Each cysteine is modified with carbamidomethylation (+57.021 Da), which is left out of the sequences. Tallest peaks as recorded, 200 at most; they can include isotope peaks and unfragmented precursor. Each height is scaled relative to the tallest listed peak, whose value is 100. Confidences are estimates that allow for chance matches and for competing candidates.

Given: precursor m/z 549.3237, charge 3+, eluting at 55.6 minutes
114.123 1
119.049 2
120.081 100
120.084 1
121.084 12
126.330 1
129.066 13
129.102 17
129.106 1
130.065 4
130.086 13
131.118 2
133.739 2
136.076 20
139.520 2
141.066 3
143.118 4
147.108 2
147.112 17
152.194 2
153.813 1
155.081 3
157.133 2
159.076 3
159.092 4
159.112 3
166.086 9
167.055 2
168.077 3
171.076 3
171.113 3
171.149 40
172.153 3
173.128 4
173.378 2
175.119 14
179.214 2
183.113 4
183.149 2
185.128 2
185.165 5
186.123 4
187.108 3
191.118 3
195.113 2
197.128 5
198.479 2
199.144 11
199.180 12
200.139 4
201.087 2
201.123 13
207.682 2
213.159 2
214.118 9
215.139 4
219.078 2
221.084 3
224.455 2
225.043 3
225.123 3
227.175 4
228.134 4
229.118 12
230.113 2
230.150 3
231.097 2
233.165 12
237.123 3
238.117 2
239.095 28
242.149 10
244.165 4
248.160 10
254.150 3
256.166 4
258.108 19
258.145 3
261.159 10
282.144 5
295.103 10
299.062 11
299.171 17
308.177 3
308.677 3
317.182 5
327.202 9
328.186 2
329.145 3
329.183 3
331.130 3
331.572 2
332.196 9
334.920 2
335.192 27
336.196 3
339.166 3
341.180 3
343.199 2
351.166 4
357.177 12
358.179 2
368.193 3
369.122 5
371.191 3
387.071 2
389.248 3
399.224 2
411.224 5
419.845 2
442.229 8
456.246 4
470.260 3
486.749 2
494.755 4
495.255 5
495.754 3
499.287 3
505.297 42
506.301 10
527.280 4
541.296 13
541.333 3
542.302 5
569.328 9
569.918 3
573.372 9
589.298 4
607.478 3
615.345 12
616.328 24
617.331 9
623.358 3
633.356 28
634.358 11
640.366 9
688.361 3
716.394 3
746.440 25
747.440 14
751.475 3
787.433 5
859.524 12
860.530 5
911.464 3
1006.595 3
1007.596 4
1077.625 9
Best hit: VVGAEIAFLIQGLSTK
Chance of being right: 99%
Modifications: none
Formula: C76H128N18O22
Theoretical neutral mass: 1644.9451 Da
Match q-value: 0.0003
Peak annotations: imm F (120.081) | imm F iso1 (121.084) | internal GA (129.066) | y1-H2O (129.102) | y1-NH3 (130.086) | internal GL-CO (143.118) | y1 (147.112) | internal IA-CO (157.133) | internal GL (171.113) | a2 (171.149) | a2 iso1 (172.153) | internal LS-CO (173.128) | internal LS-H2O (183.113) | internal IA (185.128) | b2 (199.144) | internal LI-CO (199.180) | internal AE (201.087) | internal LS (201.123) | internal LI (227.175) | internal VGA (228.134) | y2-H2O (230.150) | internal FL-CO (233.165) | internal IQ (242.149) | y2 (248.160) | b3 (256.166) | internal GAE (258.108) | internal GLS (258.145) | internal FL (261.159) | internal IQG (299.171) | y6-H2O^2+ (308.177) | y6-H2O^2+ iso1 (308.677) | y6^2+ (317.182) | b4 (327.202) | internal IAF (332.196) | y3 (335.192) | y3 iso1 (336.196) | internal VGAE (357.177) | internal VGAE iso1 (358.179) | internal GAEI (371.191) | b5 (456.246) | y5 (505.297) | y5 iso1 (506.301) | a6 (541.333) | b6 (569.328) | y6-H2O (615.345) | y6-NH3 (616.328) | y6-NH3 iso1 (617.331) | y6 (633.356) | y6 iso1 (634.358) | b7 (640.366) | y7 (746.440) | y7 iso1 (747.440) | b8 (787.433) | y8 (859.524) | y8 iso1 (860.530) | y9 (1006.595) | y9 iso1 (1007.596) | y10 (1077.625)

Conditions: Enzyme: trypsin. Fragmentation by HCD; spectra measured on Q Exactive.